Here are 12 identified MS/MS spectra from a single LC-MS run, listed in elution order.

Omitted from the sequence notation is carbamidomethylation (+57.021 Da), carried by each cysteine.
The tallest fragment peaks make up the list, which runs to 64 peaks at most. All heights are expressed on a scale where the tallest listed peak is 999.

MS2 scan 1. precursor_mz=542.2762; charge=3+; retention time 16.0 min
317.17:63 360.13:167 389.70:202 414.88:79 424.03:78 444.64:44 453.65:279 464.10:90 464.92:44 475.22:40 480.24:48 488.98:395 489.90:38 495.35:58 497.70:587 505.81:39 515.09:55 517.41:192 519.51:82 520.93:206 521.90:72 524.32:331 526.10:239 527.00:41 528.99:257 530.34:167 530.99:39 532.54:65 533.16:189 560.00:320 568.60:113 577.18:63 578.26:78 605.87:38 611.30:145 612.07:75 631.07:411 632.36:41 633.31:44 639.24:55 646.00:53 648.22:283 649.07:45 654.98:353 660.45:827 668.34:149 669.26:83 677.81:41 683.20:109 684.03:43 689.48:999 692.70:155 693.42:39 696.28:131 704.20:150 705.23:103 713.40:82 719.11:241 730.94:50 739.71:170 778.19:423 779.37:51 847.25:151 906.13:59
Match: KSTPYAAQM(ox)AAEAAAK
Est. probability: 0.99
Could also be: none in contention
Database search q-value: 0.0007
Protein: Small ribosomal subunit protein uS11 (rpsK, A0A2T5IP70)
Organism: Trichococcus patagoniensis
Peak assignments:
mz,ion
497.70,b9^2
778.19,y8
631.07,y7
488.98,y5
654.98,y13^2
524.32,y11^2 or b10-H2O^2
560.00,y6
648.22,b6
453.65,y9^2
719.11,b7
389.70,y8^2
533.16,b10^2
739.71,b15^2 or y15-H2O^2
360.13,y4 or b7^2
847.25,b8
704.20,b14^2
568.60,b11^2
424.03,b8^2
317.17,b3
577.18,b5
906.13,y9
779.37,y8 M+1
649.07,b6 M+1
633.31,b12^2
489.90,y5 M+1

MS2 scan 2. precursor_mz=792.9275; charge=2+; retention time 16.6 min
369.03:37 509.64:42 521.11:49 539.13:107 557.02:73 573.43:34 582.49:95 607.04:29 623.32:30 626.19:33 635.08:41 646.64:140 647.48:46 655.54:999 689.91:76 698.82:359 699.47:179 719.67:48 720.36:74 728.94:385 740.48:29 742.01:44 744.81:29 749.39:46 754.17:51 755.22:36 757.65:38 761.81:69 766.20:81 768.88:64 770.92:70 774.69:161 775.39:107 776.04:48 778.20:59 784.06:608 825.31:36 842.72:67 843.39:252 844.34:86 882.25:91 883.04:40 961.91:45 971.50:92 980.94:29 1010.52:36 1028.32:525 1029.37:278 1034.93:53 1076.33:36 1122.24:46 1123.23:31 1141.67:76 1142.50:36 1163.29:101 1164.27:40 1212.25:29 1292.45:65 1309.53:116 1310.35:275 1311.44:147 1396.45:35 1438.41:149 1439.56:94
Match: STSPALGKGYNSFKK
Est. probability: 0.99
Could also be: none in contention
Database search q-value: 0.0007
Protein: Small ribosomal subunit protein uS12 (rpsL, A0A2T5IPA5)
Organism: Trichococcus patagoniensis
Peak assignments:
mz,ion
655.54,y12^2 or b13^2
784.06,precursor-H2O^2
1028.32,y9
698.82,y13^2
1029.37,y9 M+1
1310.35,b13
843.39,y7
1438.41,b14
1311.44,b13 M+1
1309.53,y12
539.13,b6-H2O
1163.29,b12
1439.56,b14 M+1
971.50,y8
844.34,y7 M+1
557.02,b6
749.39,y14^2
1164.27,b12 M+1
1076.33,b11
825.31,y7-H2O
1396.45,y13
623.32,y5

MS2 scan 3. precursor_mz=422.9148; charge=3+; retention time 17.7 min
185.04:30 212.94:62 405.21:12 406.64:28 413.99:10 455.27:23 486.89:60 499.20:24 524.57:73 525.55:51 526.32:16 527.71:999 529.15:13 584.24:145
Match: VLGPKGLM(ox)PNPK
Est. probability: 0.90
Could also be: none in contention
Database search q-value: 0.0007
Protein: Large ribosomal subunit protein uL1 (rplA, A0A2T5IJB3)
Organism: Trichococcus patagoniensis
Peak assignments:
mz,ion
527.71,y10^2
584.24,y11^2 or y5-H2O
185.04,a2
406.64,b8^2
499.20,y9^2

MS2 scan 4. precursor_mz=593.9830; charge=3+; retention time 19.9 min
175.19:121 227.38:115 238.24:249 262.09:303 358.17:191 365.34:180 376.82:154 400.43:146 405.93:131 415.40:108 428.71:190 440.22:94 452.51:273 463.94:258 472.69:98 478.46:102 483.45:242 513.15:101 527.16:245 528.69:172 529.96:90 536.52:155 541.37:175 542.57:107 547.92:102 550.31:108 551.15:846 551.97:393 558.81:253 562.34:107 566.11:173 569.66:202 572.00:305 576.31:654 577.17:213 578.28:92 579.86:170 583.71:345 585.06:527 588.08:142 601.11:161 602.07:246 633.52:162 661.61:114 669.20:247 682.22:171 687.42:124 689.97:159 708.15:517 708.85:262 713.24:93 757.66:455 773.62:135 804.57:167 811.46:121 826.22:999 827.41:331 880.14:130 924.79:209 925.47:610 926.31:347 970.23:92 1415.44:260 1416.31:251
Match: KHVPVYIQEDMVGHK
Est. probability: 0.98
Could also be: none in contention
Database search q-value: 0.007
Protein: Small ribosomal subunit protein uS19 (rpsS, A0A2T5IP91)
Organism: Trichococcus patagoniensis
Peak assignments:
mz,ion
826.22,y14^2
708.15,y12^2
757.66,y13^2
238.24,a2
483.45,b8^2
365.34,b3
528.69,y9^2
588.08,precursor-H2O^3
547.92,b9^2
472.69,y8^2 or y12^3
440.22,y4

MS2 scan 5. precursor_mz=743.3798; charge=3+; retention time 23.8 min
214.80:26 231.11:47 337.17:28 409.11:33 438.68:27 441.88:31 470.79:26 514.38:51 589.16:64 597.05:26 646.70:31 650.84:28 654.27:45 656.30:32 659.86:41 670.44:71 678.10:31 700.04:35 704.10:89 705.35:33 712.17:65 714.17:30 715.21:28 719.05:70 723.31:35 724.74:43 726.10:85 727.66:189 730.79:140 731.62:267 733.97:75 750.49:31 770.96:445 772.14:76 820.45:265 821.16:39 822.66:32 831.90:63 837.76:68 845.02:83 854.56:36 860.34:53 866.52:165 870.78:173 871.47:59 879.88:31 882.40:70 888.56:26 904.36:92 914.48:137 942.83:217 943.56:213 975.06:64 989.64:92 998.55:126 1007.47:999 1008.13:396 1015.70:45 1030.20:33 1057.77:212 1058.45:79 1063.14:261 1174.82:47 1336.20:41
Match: ITEGSTVSINYVSGSSDRVEK
Est. probability: 0.99
Could also be: none in contention
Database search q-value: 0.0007
Protein: Purine operon repressor PurR (C8U37_10353, A0A2T5IPD0)
Organism: Trichococcus patagoniensis
Peak assignments:
mz,ion
1007.47,y19^2
770.96,y14^2
820.45,y7
942.83,y18^2
1057.77,y20^2
727.66,y13^2
870.78,y16^2
914.48,y17^2
998.55,y19-H2O^2
589.16,b6
888.56,b9

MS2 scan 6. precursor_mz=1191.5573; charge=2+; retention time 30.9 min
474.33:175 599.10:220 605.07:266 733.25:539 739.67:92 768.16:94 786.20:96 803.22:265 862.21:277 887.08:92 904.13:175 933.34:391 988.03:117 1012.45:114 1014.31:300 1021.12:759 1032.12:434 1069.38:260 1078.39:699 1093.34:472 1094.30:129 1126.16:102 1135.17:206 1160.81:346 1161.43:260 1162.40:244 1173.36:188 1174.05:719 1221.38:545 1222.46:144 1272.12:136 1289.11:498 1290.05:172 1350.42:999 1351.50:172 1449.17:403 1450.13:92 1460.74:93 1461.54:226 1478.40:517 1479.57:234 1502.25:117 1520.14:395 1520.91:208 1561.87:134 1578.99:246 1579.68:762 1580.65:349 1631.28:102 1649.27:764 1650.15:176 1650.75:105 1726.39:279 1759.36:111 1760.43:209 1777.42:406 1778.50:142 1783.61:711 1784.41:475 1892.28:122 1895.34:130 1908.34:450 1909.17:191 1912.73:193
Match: LIDQEGFTQEQCAEQMDIAR
Est. probability: 0.90
Could also be: none in contention
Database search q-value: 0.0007
Protein: UPF0251 protein C8U37_10850 (C8U37_10850, A0A2T5IL03)
Organism: Trichococcus patagoniensis
Peak assignments:
mz,ion
1350.42,y11
1649.27,b14
1579.68,y13
1021.12,y17^2
1783.61,y15
1078.39,y18^2
1221.38,y10
733.25,y6
1478.40,y12
1784.41,y15 M+1
1093.34,y9
1908.34,b16
1032.12,b9
1777.42,b15
1449.17,b12
933.34,y8
1580.65,y13 M+1
1014.31,b9-H2O
1726.39,y14
862.21,y7
605.07,y5
803.22,b7
1069.38,y18-H2O^2
1161.43,b10
1479.57,y12 M+1
599.10,b5
1760.43,b15-NH3
1135.17,y19^2
1912.73,y16
1909.17,b16 M+1
1650.15,b14 M+1
904.13,b8
1351.50,y11 M+1
1222.46,y10 M+1
1778.50,b15 M+1
1094.30,y9 M+1
786.20,b7-NH3
887.08,b8-NH3
739.67,y12^2
1450.13,b12 M+1

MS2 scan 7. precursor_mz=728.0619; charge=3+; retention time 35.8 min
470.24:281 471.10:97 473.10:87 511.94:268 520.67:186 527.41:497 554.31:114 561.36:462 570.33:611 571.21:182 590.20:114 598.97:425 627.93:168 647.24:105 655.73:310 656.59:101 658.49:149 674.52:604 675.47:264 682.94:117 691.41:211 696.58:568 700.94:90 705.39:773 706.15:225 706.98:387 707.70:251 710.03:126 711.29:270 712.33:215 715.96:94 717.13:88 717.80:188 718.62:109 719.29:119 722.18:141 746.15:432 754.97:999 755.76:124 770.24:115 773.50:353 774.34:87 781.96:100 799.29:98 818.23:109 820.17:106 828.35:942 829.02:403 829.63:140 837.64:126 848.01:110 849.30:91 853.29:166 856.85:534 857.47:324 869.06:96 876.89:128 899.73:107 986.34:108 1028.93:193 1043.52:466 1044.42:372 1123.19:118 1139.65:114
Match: QGSIRSPQWVGGGVVFGPTPR
Est. probability: 0.90
Could also be: none in contention
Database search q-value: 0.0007
Protein: Large ribosomal subunit protein uL4 (rplD, A0A2T5IP90)
Organism: Trichococcus patagoniensis
Peak assignments:
mz,ion
754.97,b15^2
828.35,b16^2
705.39,b14^2
570.33,b10^2
674.52,y6
696.58,b14-H2O^2
856.85,b17^2
527.41,y5
1043.52,y11
598.97,b11^2
1044.42,y11 M+1
773.50,y7
655.73,b13^2
470.24,y4
675.47,y6 M+1
1139.65,b10
471.10,y4 M+1
774.34,y7 M+1

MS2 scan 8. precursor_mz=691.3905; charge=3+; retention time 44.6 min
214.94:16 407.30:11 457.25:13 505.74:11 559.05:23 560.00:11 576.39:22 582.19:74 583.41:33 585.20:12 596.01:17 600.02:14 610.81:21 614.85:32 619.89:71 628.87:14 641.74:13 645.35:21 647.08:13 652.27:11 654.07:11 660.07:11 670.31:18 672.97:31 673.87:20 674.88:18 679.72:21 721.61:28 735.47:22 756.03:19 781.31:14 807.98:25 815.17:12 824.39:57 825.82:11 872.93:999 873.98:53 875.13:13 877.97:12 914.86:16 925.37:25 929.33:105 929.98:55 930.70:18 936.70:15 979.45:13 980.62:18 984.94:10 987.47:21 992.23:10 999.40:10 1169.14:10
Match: VDIPSYEVAVGQVIGLREK
Est. probability: 0.99
Could also be: none in contention
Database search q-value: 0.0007
Protein: Small ribosomal subunit protein uS4 (rpsD, A0A2T5IR70)
Organism: Trichococcus patagoniensis
Peak assignments:
mz,ion
872.93,y16^2
929.33,y17^2
824.39,y15^2
987.47,y18^2

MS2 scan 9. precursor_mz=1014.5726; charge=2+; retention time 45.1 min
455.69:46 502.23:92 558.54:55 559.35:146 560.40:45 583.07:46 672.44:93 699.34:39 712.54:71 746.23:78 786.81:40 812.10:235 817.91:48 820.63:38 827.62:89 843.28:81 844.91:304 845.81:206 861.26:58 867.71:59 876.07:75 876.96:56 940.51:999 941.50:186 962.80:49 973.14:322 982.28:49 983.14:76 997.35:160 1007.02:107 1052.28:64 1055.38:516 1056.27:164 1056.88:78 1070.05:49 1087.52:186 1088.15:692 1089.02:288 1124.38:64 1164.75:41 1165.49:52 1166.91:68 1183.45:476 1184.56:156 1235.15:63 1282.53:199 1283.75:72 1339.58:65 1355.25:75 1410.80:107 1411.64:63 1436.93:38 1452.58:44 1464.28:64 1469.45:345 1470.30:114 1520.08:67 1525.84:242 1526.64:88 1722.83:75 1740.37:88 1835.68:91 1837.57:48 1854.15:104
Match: YILLDQVQDPGNLGTIIR
Est. probability: 0.99
Could also be: none in contention
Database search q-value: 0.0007
Protein: TrmH family RNA methyltransferase (C8U37_109137, A0A2T5IKM4)
Organism: Trichococcus patagoniensis
Peak assignments:
mz,ion
940.51,y9
1055.38,y10
1183.45,y11
1469.45,b13
1525.84,y14
1282.53,y12
941.50,y9 M+1
1056.27,y10 M+1
1184.56,y11 M+1
559.35,y5
1470.30,b13 M+1
1410.80,y13
1854.15,b17
672.44,y6
502.23,y4
827.62,b7-H2O
843.28,y8
746.23,b6
1722.83,b16-H2O
1339.58,b12-NH3
1411.64,y13 M+1
1165.49,y11-H2O
560.40,y5 M+1
1452.58,b13-NH3

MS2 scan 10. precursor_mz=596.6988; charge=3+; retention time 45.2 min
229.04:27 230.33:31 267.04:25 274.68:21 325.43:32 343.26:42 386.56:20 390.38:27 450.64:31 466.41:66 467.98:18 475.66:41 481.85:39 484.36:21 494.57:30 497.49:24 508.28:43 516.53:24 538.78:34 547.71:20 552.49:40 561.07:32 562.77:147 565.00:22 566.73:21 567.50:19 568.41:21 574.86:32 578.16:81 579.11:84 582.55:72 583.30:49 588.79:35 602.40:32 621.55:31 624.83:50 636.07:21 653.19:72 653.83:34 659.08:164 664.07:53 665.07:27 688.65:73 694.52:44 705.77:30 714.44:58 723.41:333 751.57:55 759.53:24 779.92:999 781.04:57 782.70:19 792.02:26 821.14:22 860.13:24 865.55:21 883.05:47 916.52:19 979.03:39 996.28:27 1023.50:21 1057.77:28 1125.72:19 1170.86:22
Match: TKLEIANILKAEGFIK
Est. probability: 0.99
Could also be: none in contention
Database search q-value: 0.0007
Protein: Small ribosomal subunit protein uS8 (rpsH, A0A2T5IPA9)
Organism: Trichococcus patagoniensis
Peak assignments:
mz,ion
779.92,y14^2
723.41,y13^2
659.08,y12^2
562.77,b10^2
664.07,y6
665.07,y6 M+1
996.28,b9
566.73,y10^2

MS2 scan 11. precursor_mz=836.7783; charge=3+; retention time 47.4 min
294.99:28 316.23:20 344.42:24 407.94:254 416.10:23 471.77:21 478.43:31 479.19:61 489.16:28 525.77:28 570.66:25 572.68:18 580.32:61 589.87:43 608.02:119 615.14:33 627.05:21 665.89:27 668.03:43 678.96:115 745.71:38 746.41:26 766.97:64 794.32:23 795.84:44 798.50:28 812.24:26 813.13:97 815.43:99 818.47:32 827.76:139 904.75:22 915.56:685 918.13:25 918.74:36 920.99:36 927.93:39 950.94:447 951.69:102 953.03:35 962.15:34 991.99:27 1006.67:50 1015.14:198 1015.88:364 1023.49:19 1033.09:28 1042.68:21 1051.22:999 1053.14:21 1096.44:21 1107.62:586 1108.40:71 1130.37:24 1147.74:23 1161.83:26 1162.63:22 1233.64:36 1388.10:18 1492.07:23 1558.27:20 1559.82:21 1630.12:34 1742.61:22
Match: M(ox)FLAEAPIEGSWIELHPVPLSR
Est. probability: 0.90
Could also be: none in contention
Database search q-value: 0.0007
Protein: Putative small secreted protein (C8U37_10144, A0A2T5IQY3)
Organism: Trichococcus patagoniensis
Peak assignments:
mz,ion
1051.22,y19^2
915.56,y16^2
1107.62,y20^2
950.94,y17^2
1015.88,y18^2
407.94,b3
608.02,b5
678.96,b6
479.19,b4
795.84,b14^2
668.03,y6
745.71,y13^2
920.99,b16^2
294.99,b2

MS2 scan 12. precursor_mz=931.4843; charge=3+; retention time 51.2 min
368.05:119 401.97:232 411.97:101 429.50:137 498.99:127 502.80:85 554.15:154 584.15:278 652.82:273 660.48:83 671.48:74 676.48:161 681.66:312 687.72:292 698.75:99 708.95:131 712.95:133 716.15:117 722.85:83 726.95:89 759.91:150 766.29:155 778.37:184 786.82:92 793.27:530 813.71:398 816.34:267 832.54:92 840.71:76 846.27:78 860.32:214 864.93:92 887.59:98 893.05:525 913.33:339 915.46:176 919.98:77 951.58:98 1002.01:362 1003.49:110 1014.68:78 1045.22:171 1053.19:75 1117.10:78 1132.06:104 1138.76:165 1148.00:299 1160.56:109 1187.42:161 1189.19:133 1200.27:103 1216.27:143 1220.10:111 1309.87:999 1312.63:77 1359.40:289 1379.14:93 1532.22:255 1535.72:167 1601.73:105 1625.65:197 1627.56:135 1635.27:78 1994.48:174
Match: DANDTCGVVRATVATIFGQEVADKVR
Est. probability: 0.90
Could also be: none in contention
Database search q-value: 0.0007
Protein: Triosephosphate isomerase (tpiA, A0A2T5IN60)
Organism: Trichococcus patagoniensis
Peak assignments:
mz,ion
1309.87,b25^2
793.27,y22^3
893.05,y25^3
813.71,b16-H2O^2
1359.40,b13
816.34,y7
401.97,y3
1138.76,y21^2 or b22^2
1187.42,b23-NH3^2 or b23-H2O^2
766.29,b15^2
1189.19,y22^2
498.99,b5-H2O
716.15,b7-H2O or b14^2
840.71,b24^3
1053.19,b20^2
671.48,b13-H2O^2

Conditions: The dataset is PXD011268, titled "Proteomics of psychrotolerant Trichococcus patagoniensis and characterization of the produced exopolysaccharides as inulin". Taxonomy: Trichococcus patagoniensis. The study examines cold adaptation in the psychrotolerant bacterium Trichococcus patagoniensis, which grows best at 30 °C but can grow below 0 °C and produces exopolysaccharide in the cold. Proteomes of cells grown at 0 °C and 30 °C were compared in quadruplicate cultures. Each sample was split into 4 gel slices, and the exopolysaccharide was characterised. Sample details: strain: DSM 18806T; material: cells; treatment: growth at 0 °C; extract: French press lysate, in-gel tryptic digest; fraction: gel slice d. The proteins had been digested by trypsin. Fragment spectra were generated by CID and measured on LTQ Orbitrap. The fragment scans are low resolution (about ±0.5 m/z).